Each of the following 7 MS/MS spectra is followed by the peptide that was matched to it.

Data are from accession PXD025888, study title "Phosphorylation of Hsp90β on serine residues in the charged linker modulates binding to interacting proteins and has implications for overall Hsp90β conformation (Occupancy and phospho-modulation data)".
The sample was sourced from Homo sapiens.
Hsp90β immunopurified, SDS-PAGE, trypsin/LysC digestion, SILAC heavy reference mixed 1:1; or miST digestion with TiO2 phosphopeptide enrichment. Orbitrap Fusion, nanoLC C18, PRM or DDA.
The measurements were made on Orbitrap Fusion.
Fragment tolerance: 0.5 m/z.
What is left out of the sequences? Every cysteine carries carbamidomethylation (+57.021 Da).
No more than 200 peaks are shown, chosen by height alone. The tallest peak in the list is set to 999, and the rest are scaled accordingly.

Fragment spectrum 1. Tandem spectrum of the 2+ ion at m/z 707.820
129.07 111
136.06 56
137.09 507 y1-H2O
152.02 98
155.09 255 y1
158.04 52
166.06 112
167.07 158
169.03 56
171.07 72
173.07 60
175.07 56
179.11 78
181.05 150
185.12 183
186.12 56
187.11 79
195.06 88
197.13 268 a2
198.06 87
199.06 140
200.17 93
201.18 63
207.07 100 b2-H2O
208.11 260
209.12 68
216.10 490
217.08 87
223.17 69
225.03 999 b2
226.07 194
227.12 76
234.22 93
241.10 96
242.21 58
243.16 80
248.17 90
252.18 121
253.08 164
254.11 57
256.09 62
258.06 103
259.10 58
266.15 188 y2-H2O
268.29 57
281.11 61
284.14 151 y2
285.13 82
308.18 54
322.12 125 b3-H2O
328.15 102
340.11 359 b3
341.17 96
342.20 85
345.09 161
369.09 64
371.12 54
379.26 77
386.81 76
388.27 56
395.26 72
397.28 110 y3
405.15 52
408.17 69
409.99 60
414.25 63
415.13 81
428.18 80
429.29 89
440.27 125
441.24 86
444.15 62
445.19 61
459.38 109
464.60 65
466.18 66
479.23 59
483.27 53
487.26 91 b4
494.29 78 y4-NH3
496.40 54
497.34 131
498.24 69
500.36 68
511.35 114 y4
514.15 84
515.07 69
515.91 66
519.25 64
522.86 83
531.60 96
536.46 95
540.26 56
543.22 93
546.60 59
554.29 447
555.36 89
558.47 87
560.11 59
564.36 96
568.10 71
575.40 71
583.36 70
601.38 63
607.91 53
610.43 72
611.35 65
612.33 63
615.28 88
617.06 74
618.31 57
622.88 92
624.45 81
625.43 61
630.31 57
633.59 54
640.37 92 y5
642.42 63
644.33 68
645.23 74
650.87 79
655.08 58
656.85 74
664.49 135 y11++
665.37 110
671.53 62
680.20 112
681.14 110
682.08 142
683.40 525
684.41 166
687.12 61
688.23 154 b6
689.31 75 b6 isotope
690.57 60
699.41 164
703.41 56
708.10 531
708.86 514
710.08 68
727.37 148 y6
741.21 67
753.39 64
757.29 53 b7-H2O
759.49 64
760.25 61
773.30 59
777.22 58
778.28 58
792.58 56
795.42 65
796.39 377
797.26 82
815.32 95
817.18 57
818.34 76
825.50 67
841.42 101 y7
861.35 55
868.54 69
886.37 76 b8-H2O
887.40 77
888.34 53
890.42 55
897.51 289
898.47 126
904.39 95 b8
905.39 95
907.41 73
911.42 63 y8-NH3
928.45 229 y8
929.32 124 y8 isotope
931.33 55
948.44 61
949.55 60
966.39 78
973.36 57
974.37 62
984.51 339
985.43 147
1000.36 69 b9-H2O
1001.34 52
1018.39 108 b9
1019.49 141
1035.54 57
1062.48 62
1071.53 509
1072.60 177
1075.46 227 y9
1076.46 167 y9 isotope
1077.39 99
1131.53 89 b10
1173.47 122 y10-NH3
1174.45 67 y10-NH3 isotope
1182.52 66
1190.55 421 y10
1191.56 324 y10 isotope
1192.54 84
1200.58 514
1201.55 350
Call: SHDFSNSENLEK[+8.0142] [99%]

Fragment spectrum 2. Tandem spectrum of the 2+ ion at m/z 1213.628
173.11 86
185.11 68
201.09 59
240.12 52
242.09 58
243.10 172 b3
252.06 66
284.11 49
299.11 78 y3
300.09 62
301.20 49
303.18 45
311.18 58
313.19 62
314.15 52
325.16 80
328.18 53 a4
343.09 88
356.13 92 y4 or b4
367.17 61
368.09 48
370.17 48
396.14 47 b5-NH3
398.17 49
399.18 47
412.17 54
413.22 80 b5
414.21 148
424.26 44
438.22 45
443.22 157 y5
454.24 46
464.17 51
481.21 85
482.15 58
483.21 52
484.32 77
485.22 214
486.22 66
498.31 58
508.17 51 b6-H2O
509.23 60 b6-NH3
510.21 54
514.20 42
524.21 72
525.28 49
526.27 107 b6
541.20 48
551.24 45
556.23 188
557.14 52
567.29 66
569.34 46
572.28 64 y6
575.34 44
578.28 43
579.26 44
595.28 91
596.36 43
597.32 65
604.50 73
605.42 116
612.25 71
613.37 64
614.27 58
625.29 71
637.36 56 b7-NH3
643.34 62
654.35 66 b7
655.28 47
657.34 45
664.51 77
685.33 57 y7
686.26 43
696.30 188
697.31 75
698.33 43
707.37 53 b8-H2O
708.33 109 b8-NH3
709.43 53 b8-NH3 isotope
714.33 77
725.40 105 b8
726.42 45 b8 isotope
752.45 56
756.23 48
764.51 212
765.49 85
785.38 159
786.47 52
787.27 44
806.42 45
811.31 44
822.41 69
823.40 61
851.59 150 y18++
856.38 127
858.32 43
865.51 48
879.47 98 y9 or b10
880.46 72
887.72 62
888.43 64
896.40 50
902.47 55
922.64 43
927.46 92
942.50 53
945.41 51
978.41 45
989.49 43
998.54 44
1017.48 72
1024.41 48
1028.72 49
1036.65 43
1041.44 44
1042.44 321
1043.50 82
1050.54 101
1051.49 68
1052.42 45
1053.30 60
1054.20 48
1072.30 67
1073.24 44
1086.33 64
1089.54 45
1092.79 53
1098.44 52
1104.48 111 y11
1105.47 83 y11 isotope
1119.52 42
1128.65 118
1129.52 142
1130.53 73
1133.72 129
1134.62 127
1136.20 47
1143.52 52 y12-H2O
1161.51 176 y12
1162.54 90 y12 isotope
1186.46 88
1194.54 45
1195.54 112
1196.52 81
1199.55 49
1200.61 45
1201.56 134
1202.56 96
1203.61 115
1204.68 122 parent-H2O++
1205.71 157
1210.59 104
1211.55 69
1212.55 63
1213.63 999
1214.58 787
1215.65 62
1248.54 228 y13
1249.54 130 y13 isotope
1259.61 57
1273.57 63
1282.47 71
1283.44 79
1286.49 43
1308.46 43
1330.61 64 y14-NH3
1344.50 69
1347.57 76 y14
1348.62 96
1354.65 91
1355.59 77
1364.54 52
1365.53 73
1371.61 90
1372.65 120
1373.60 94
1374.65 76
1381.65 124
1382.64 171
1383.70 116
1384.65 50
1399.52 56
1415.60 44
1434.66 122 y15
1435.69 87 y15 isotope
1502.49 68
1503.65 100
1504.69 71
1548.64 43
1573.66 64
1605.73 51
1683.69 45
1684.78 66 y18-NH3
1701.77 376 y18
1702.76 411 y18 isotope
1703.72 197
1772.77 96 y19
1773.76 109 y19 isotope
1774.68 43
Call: GGQIGLQAPGLSVSGPQGHLESGSGK[+8.0142] [99%]

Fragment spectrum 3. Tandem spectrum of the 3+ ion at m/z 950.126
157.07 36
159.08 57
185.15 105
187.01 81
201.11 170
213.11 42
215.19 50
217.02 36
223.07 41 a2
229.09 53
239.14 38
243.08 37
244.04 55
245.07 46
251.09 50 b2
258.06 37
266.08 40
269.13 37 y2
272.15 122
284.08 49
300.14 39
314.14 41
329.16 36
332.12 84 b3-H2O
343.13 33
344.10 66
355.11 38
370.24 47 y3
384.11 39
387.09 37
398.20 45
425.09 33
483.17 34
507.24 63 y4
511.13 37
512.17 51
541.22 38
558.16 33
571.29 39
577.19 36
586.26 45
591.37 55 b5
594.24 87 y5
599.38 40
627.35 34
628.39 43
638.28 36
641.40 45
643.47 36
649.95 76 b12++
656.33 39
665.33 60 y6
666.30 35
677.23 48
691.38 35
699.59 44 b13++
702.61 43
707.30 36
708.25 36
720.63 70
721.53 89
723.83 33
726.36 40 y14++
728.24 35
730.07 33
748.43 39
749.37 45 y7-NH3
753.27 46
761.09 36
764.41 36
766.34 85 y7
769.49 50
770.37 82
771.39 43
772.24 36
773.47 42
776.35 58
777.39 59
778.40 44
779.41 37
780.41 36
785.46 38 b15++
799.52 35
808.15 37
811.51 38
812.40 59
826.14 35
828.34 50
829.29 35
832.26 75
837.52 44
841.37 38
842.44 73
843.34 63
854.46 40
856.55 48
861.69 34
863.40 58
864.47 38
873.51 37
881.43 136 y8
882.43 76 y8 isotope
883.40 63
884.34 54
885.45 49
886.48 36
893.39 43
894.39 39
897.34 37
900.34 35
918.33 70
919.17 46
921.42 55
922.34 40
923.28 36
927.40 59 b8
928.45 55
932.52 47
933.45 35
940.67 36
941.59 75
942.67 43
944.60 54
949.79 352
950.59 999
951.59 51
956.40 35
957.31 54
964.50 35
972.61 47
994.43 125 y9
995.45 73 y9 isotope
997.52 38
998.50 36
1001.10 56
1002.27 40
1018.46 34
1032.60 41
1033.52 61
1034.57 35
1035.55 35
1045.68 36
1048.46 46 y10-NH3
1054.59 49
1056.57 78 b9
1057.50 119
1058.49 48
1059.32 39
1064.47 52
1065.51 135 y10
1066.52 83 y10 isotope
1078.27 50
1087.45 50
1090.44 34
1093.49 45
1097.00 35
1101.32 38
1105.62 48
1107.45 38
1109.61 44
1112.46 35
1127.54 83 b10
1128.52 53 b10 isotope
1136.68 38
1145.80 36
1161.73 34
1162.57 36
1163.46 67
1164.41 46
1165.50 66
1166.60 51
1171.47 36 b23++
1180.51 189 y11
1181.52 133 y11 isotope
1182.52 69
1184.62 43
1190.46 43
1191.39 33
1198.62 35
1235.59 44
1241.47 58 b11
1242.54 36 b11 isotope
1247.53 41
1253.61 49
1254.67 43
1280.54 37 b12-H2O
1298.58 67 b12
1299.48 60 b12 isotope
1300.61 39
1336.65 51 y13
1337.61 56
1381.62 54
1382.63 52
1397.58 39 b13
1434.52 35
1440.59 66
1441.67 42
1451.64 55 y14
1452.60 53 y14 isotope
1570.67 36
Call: YSVLQQHAEANGVDGVDALDTASHTNK[+8.0142] [99%]

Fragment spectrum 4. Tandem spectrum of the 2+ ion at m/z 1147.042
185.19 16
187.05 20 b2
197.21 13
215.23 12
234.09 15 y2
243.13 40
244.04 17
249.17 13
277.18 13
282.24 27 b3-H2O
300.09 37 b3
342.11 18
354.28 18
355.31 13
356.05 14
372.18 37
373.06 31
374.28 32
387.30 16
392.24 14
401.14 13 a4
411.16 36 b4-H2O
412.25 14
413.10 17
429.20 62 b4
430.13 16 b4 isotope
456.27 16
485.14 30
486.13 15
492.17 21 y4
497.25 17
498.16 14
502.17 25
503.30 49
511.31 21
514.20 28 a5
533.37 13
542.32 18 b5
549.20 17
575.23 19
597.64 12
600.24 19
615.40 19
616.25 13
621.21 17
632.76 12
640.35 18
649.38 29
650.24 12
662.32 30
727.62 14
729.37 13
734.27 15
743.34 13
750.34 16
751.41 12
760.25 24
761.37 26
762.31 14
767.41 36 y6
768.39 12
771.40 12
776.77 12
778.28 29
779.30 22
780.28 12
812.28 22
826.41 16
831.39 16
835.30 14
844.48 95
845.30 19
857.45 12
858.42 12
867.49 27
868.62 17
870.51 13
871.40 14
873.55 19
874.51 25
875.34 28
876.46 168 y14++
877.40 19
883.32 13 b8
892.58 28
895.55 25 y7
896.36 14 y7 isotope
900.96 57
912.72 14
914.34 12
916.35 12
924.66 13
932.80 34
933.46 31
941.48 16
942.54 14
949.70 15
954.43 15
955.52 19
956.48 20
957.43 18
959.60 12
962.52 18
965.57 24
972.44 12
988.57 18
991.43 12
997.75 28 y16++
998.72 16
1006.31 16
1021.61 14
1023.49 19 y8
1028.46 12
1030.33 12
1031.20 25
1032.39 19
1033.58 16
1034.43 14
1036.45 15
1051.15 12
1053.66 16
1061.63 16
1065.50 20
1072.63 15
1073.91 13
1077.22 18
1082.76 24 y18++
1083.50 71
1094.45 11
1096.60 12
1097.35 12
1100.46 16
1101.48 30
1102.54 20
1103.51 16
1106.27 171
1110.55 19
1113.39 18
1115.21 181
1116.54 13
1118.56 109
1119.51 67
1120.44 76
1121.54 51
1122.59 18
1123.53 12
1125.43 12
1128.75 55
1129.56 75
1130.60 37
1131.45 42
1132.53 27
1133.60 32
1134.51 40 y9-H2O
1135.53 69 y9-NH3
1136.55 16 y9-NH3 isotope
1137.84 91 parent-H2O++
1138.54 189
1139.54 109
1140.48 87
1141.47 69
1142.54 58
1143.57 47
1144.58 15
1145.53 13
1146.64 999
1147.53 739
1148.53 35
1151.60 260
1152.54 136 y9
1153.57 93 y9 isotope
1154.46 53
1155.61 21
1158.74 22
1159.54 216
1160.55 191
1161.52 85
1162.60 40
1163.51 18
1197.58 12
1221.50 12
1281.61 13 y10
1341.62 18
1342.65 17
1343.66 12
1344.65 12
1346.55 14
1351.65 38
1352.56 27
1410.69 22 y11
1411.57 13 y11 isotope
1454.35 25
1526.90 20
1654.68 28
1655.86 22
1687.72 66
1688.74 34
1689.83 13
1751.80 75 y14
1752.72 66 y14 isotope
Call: EGLELPEDEEEKKKM[+15.9949]EESK [99%]

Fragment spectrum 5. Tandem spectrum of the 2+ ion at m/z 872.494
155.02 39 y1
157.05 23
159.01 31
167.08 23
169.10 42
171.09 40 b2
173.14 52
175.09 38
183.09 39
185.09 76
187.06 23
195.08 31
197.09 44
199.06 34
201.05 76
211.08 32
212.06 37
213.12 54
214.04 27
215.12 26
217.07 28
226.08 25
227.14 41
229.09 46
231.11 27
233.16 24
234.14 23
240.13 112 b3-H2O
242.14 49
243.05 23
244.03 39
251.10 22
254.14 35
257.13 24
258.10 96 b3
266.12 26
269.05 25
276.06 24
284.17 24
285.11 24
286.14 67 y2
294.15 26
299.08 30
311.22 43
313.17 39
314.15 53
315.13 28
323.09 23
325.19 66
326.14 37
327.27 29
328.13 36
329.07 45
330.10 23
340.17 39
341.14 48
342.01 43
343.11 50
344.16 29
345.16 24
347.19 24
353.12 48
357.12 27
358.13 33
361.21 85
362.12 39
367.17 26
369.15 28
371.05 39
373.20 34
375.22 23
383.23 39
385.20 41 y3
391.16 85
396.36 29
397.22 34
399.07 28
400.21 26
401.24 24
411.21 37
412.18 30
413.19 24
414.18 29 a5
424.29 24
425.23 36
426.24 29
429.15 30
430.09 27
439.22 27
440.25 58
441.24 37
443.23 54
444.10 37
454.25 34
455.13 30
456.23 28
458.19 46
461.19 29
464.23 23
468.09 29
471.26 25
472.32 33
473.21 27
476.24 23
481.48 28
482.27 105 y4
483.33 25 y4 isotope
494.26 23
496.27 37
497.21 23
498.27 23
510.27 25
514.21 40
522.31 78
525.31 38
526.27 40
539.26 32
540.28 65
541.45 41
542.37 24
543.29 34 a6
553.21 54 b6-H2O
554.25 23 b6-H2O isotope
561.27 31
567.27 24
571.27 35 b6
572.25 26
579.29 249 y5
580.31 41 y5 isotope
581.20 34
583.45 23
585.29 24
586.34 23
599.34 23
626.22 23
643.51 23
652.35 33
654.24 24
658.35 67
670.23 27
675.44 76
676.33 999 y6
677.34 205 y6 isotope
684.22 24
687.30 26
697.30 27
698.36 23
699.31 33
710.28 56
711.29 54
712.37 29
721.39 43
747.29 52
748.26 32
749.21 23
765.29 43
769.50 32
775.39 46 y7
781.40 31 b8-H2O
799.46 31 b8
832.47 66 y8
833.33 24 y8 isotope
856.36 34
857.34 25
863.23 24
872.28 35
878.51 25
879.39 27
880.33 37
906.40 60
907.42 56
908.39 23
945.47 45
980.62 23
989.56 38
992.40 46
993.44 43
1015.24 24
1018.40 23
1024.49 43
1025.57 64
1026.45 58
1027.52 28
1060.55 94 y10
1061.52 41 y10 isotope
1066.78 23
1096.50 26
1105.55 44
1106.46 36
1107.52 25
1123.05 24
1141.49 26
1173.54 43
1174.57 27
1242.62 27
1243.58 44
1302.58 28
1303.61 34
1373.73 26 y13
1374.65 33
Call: LGSIAEIDLGVPPPVMK[+8.0142] [99%]

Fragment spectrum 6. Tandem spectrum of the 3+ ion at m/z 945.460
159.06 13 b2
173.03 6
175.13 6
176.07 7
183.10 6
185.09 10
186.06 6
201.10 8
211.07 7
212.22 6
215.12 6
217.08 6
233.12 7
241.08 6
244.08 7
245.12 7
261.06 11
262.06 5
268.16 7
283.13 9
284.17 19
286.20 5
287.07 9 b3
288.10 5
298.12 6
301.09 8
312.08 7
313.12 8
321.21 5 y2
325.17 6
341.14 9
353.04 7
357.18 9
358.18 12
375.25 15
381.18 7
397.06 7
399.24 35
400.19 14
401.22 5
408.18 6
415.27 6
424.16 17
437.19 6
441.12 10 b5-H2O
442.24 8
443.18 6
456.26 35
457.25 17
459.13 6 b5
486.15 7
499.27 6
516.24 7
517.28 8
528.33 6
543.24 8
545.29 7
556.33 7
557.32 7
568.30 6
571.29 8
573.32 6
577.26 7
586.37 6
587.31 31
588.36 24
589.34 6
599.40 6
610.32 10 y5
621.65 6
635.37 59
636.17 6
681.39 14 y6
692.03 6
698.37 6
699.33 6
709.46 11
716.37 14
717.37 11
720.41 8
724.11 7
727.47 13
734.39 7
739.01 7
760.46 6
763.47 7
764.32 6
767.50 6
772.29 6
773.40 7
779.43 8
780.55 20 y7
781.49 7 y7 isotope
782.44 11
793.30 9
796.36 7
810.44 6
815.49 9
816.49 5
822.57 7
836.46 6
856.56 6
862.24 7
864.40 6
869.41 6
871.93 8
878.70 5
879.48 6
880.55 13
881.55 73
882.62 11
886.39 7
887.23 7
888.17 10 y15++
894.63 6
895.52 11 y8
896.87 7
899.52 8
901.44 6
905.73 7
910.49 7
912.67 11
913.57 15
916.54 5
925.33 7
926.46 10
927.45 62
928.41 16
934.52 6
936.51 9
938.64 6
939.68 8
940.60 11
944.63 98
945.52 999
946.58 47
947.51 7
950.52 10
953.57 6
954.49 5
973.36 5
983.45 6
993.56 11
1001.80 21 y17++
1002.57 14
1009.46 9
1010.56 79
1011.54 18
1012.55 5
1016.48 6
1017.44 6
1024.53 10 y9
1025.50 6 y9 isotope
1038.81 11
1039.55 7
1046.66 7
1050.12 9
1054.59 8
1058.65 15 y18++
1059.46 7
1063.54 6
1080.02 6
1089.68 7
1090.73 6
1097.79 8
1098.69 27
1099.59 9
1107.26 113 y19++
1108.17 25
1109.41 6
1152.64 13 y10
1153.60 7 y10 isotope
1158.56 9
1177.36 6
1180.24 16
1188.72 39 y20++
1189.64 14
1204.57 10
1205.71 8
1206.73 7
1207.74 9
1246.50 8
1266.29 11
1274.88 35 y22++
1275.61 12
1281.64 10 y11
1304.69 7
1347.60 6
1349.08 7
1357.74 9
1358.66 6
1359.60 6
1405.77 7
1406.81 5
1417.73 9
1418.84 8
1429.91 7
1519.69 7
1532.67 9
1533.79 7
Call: TGQGDYPLNNELDK[+8.0142]EQEDVASTTR[+10.0083]K[+8.0142] [99%]

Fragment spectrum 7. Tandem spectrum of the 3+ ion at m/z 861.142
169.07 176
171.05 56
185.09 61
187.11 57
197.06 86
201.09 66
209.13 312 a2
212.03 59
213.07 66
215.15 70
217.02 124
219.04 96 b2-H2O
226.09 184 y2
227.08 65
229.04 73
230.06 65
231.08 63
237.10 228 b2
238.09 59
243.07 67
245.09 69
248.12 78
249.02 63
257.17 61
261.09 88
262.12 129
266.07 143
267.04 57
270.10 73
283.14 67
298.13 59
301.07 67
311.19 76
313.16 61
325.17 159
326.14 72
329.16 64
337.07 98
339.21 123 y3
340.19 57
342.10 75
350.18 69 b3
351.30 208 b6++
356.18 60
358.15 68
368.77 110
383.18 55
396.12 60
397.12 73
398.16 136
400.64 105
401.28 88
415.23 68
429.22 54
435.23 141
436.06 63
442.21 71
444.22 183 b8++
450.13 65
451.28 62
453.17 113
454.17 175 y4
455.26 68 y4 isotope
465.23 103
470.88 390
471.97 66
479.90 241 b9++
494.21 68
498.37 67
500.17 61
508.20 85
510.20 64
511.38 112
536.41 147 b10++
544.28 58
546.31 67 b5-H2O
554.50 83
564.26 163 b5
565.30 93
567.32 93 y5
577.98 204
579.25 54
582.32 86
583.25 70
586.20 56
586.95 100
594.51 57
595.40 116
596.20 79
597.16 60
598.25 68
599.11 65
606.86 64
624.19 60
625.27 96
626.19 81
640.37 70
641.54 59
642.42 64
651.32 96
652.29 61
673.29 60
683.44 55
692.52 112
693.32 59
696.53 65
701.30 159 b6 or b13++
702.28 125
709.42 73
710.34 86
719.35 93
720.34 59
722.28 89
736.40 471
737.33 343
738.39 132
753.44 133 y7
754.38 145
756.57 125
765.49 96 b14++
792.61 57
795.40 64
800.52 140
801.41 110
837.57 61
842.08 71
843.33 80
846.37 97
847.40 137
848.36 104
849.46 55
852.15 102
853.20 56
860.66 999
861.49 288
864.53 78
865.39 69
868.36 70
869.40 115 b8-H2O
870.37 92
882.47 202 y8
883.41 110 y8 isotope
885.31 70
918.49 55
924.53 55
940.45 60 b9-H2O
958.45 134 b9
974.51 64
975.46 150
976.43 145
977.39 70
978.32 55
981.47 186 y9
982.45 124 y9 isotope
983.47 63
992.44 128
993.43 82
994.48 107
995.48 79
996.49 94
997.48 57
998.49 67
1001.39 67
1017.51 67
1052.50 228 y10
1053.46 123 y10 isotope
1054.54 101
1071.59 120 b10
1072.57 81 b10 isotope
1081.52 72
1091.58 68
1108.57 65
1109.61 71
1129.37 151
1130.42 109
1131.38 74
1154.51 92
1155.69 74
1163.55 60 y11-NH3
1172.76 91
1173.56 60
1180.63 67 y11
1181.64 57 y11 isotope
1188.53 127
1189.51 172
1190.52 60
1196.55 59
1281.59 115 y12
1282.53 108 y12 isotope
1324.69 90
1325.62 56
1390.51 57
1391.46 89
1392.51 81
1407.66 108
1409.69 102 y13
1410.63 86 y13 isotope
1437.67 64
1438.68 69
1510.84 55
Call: HVITLHVSALTQTQAVEGEIDLAK[+8.0142] [99%]